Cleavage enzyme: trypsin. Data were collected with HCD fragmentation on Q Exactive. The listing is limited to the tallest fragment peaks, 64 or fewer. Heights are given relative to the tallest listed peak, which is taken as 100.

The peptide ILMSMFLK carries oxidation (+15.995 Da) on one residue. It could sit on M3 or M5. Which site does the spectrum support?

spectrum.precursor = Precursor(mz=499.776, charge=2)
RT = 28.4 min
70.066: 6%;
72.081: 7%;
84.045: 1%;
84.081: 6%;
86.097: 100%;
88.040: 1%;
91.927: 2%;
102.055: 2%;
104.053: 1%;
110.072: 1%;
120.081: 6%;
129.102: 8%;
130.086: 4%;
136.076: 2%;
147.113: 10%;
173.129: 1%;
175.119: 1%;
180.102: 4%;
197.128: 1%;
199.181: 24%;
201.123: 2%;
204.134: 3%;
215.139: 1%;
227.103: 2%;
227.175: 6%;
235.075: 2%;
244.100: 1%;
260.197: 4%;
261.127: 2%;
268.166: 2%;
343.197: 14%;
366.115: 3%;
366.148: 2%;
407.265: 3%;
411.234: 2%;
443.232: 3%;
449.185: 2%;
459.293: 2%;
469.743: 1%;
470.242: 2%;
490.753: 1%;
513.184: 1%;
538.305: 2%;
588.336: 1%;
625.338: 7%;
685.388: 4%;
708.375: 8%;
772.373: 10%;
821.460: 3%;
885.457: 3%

M3 bears the modification, and the peptide is ILM[Oxidation]SMFLK. Supporting ion data: y4 at 538.305 and y5 at 625.338. Fit: M3, not M5.

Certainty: confident, 99%
Matched peaks:
- 84.081: immonium K-NH3
- 86.097: immonium L/I
- 104.053: immonium M
- 120.081: immonium F
- 129.102: y1-H2O
- 130.086: y1-NH3
- 147.113: y1
- 199.181: a2
- 227.175: b2
- 235.075: int M[Oxidation]S
- 260.197: y2
- 261.127: int LM[Oxidation]
- 366.115: int M[Oxidation]SM
- 366.148: int SMF
- 407.265: y3
- 411.234: y7-CH4SO(2+)
- 443.232: y7(2+)
- 513.184: int M[Oxidation]SMF
- 538.305: y4
- 625.338: y5
- 708.375: y6-CH4SO
- 772.373: y6
- 821.460: y7-CH4SO
- 885.457: y7